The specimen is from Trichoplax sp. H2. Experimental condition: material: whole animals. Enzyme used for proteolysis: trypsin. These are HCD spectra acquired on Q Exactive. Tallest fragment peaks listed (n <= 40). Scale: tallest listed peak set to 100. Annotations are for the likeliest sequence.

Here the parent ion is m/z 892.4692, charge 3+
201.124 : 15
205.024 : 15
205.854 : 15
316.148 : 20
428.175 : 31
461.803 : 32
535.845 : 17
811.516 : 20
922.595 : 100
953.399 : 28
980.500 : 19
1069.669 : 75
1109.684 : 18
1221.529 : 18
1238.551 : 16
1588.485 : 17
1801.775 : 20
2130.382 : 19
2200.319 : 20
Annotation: y8 = 922.595, y9 = 1069.669, y8^2 = 461.803, internal-DPSQ = 428.175, b8 = 953.399, b3 = 316.148, b2 = 201.124
Potential peptides: {"LSDLMDYDPSQDIIFPPELLLLK": "tentative"}
Precursor neutral mass: 2674.386 Da